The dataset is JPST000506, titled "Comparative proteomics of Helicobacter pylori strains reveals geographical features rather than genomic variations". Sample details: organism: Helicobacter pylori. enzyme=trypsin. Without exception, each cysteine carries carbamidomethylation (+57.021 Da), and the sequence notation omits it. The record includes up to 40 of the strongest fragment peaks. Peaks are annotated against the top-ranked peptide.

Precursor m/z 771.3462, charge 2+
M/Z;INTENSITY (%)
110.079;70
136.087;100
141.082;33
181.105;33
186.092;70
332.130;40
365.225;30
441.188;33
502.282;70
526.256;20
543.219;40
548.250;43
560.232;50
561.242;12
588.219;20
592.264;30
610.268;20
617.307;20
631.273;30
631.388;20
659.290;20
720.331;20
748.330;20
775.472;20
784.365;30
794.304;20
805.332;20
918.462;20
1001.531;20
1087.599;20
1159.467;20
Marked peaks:
m/z 365.23: y3
m/z 502.28: y4
m/z 617.31: y5
m/z 748.33: y6
m/z 918.46: y8
m/z 186.09: b2
m/z 332.13: b3-NH3
m/z 1159.47: b10-H2O
Rank 1: ANYQM(ox)IGMDHFAK [probable, 90%]
Modified residues: oxidation on M5 | Monoisotopic mass: 1540.6803 Da | Matched intensity: 29% | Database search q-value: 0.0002 | Protein match: Oxygen-independent coproporphyrinogen III oxidase (hemN, O25376) | Location: 282-294 | Species: Helicobacter pylori | Order not fixed by the main ion series: A1-N2, Y3-M5, I6-G7, F11-K13